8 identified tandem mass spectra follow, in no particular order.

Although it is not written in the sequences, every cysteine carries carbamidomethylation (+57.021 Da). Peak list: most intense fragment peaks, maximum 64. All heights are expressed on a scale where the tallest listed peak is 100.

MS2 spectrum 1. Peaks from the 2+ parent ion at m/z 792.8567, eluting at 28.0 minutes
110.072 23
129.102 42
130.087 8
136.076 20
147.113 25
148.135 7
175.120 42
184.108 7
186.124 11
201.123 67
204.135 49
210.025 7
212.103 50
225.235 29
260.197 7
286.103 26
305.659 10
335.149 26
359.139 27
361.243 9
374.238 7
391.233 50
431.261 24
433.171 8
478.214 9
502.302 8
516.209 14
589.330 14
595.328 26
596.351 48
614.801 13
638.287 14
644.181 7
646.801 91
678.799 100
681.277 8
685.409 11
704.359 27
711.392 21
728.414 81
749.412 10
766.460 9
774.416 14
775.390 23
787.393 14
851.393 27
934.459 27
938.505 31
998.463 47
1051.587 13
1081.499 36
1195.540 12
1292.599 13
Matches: {"DIPNM[+15.9949]FM[+15.9949]DSAGGLGK": "99%"}
Elemental formula: C66H105N17O24S2
Organism: Mus musculus
Order not fixed by the main ion series: D1-I2, P3-M5, G12-L13
What each peak is: y13^2 = 678.80, y13-CH4SO^2 = 646.80, a2 = 201.12, y2 = 204.14, y10 = 998.46, y1-H2O = 129.10, y11-CH4SO = 1081.50, y9 = 851.39, int. PNM[+15.9949] = 359.14, y8 = 704.36, y10-CH4SO = 934.46, y1 = 147.11, y5 = 431.26, y9-CH4SO = 787.39, y7 = 589.33, y13-CH4SO = 1292.60, y12-CH4SO = 1195.54, y2-H2O = 186.12, y1-NH3 = 130.09, y6 = 502.30, y4 = 374.24

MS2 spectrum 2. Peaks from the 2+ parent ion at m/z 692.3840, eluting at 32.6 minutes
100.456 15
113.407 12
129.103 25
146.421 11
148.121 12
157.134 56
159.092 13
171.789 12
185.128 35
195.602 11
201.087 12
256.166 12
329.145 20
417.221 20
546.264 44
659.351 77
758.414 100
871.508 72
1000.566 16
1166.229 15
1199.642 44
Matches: {"ALAEQLVLEANGR": "99%"}
Elemental formula: C59H102N18O20
Organism: Mus musculus
Order not fixed by the main ion series: A1-L2, E4-Q5, A10-R13
What each peak is: y7 = 758.41, y6 = 659.35, y8 = 871.51, a2 = 157.13, y11 = 1199.64, y5 = 546.26, b2 = 185.13, y4 = 417.22, int. AEQ = 329.15, int. AE = 201.09, b3 = 256.17

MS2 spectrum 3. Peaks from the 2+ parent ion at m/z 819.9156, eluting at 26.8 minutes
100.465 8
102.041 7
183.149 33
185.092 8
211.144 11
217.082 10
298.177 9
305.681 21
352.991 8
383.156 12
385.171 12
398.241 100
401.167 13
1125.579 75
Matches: {"TDSPLPLEEASTPPGK": "90%"}
Elemental formula: C71H115N17O27
Organism: Mus musculus
Order not fixed by the main ion series: T1-D2, S3-P4, P6-T12, P13-K16
What each peak is: y4 = 398.24, y11 = 1125.58, int. PL-CO = 183.15, b4 = 401.17, b4-H2O = 383.16, int. PL = 211.14, b2 = 217.08, int. SPL = 298.18, int. SP = 185.09

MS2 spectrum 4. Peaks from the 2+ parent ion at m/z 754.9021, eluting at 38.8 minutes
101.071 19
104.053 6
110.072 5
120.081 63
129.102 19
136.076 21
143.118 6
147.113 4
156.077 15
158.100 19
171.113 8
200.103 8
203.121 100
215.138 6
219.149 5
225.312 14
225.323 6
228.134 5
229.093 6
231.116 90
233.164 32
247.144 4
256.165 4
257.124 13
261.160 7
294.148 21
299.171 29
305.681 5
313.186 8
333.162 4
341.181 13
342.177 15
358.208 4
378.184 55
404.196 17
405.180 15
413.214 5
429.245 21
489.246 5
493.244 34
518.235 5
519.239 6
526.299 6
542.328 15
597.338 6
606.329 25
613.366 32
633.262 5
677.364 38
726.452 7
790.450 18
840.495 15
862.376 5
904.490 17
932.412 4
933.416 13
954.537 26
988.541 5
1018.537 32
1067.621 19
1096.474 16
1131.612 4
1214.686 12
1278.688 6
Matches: {"MVFINNIALAQM[+15.9949]K": "99%"}
Elemental formula: C67H113N17O18S2
Organism: Mus musculus
Order not fixed by the main ion series: M1-V2, A10-Q11
What each peak is: a2 = 203.12, b2 = 231.12, F immonium = 120.08, b3 = 378.18, y6 = 677.36, y4 = 493.24, y6-CH4SO = 613.37, int. FI-CO = 233.16, y9 = 1018.54, int. NIA = 299.17, y9-CH4SO = 954.54, y5 = 606.33, y2 = 294.15, y4-CH4SO = 429.25, y1-H2O = 129.10, Q immonium = 101.07, y10-CH4SO = 1067.62, y7 = 790.45, y3-H2O = 404.20, y8 = 904.49, int. INN = 342.18, y3-NH3 = 405.18, y5-CH4SO = 542.33, y8-CH4SO = 840.50, y11-CH4SO = 1214.69, int. AQ = 200.10, int. LAQ = 313.19, int. FI = 261.16, y7-CH4SO = 726.45, M immonium = 104.05, int. NN = 229.09, y11 = 1278.69, int. IN = 228.13, int. NNIA = 413.21, int. VF-CO = 219.15, int. FINN = 489.25, y3-CH4SO = 358.21, y10 = 1131.61, int. VF = 247.14, int. ALA = 256.17, y1 = 147.11

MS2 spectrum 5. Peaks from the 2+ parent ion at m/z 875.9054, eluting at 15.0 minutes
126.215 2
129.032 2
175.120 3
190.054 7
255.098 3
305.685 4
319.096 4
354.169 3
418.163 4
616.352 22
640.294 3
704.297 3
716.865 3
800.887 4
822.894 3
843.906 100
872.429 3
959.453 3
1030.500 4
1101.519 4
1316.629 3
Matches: {"[+42.0106]-M[+15.9949]EVSQAASGTDGVRER": "90%"}
Elemental formula: C68H115N23O29S
Organism: Mus musculus
Order not fixed by the main ion series: S4-A6, A7-D11, G12-E15
What each peak is: p-CH4SO^2 = 843.91, y5 = 616.35, b1 = 190.05, b2 = 319.10, y11-NH3 = 1101.52, y10-NH3 = 1030.50, b3 = 418.16, y1 = 175.12, b6 = 704.30, y13-NH3 = 1316.63, b6-CH4SO = 640.29, y9-NH3 = 959.45, b2-CH4SO = 255.10, y8-NH3 = 872.43, b3-CH4SO = 354.17, y14^2 = 716.87

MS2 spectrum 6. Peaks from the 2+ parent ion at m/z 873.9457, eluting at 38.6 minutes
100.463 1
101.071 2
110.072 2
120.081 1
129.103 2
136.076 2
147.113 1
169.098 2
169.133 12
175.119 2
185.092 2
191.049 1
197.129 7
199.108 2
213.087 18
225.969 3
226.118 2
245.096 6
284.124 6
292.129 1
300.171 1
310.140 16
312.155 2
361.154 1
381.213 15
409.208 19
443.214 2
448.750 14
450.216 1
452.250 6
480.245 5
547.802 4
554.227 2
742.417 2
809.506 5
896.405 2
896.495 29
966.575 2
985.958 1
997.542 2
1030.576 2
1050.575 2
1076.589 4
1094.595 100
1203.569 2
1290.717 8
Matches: {"[+42.0106]-MAPDPVPTPGPASAQLR": "99%"}
Elemental formula: C76H123N21O24S
Organism: Mus musculus
Order not fixed by the main ion series: M1-A2, P3-D4, P9-G10, P11-L16
What each peak is: y11 = 1094.60, y9 = 896.50, int. PDPV = 409.21, int. PD = 213.09, int. PDP = 310.14, y9^2 = 448.75, int. PV-CO = 169.13, y13 = 1290.72, int. PV = 197.13, b2 = 245.10, int. APD = 284.12, y11^2 = 547.80, y11-H2O = 1076.59, y1 = 175.12, int. GPA = 226.12, y10 = 997.54, int. PT = 199.11, int. DPV = 312.16, b5 = 554.23, int. AP = 169.10, Q immonium = 101.07, y7 = 742.42, int. PD-CO = 185.09

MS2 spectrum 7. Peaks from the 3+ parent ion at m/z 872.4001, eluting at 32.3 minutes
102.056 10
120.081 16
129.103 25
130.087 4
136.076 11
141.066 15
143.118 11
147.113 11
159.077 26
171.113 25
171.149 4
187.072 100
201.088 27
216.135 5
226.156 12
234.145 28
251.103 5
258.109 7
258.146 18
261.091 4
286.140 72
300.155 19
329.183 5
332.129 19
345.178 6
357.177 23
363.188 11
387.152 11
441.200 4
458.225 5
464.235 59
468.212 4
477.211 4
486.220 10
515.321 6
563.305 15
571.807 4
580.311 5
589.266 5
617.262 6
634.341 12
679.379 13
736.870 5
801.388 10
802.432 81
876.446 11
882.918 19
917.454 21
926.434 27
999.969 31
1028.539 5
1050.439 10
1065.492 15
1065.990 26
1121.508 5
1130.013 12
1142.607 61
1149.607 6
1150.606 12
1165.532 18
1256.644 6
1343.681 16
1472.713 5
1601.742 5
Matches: {"GEVAEMFSYEESNPKDPAAVTESK": "99%"}
Elemental formula: C112H171N27O43S
Organism: Mus musculus
Order not fixed by the main ion series: G1-E2, P14-K15, P17-A18
What each peak is: b2 = 187.07, y8 = 802.43, b3 = 286.14, y11 = 1142.61, y4 = 464.24, y18^2 = 999.97, y2 = 234.15, int. AE = 201.09, y17^2 = 926.43, y19^2 isotope = 1065.99, a2 = 159.08, int. VA = 171.11, y1-H2O = 129.10, b4 = 357.18, y9 = 917.45, y16^2 = 882.92, int. EVA = 300.16, int. AEM = 332.13, a3 = 258.15, y21^2 = 1165.53, F immonium = 120.08, y13 = 1343.68, y19^2 = 1065.49, y5 = 563.31, y20^2 = 1130.01, int. PK = 226.16, y6 = 634.34, y3 = 363.19, Y immonium = 136.08, y1 = 147.11, int. VA-CO = 143.12, y15^2 = 801.39, b5 = 486.22, E immonium = 102.06, b6 = 617.26, y12 = 1256.64, y3-H2O = 345.18, int. PKDPAA = 580.31, a4 = 329.18, a6 = 589.27, y20-NH3^2 = 1121.51, y2-H2O = 216.14, a5 = 458.23, y14^2 = 736.87, int. SY = 251.10, y14 = 1472.71, int. EM = 261.09, y1-NH3 = 130.09, b5-H2O = 468.21, y11^2 = 571.81

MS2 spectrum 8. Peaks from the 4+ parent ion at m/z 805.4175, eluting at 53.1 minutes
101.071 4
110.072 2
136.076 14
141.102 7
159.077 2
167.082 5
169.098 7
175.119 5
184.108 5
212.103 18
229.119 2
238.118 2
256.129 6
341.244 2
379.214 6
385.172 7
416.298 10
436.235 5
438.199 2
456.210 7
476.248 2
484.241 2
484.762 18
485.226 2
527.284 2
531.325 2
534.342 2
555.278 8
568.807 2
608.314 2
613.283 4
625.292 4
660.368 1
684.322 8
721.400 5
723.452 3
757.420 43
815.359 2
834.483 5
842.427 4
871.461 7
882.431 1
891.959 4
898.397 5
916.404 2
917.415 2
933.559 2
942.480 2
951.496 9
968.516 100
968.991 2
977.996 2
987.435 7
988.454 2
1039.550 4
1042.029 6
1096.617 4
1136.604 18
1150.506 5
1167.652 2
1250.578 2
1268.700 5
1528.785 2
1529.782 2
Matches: {"APSAEVEMTAYVILAHVTAQPAPNPEDLKR": "98%"}
Elemental formula: C142H228N38O45S
Organism: Bos taurus
Order not fixed by the main ion series: A1-P2, A4-E5, A10-Y11, V12-H16, L28-K29
What each peak is: y8 = 968.52, y6 = 757.42, y8^2 = 484.76, y10 = 1136.60, int. PN = 212.10, Y immonium = 136.08, y3 = 416.30, y8-NH3 = 951.50, b7 = 684.32, b6 = 555.28, b5 = 456.21, y7 = 871.46, a2 = 141.10, b2 = 169.10, int. PSAE = 385.17, b20^2 = 1042.03, y6^2 = 379.21, b3 = 256.13, int. PN-CO = 184.11, y1 = 175.12, b9-H2O = 898.40, y7^2 = 436.24, b11 = 1150.51, b17^2 = 891.96, Q immonium = 101.07, y9 = 1039.55, int. PSAEVE = 613.28, b16^2 = 842.43, y4 = 531.33, y10^2 = 568.81, H immonium = 110.07, int. PSAEV = 484.24, b18^2 = 942.48, b9 isotope = 917.42, a6 = 527.28, b9 = 916.40, y8-NH3^2 = 476.25, b15-H2O isotope = 1529.78, b3-H2O = 238.12, int. EV = 229.12, b19-H2O^2 = 968.99, b8 = 815.36, b15-H2O = 1528.79, b5-H2O = 438.20, b19^2 = 978.00, int. SA = 159.08, y5 = 660.37

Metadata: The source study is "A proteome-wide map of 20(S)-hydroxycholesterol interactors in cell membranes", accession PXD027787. Source species: Mus musculus. Conditions of this sample: strain: NIH3T3; material: cell lysate; extract: biotinylated 20(S)-hydroxycholesterol probe pulldown. Digestion of the proteins employed trypsin. Note that fragmentation was by HCD.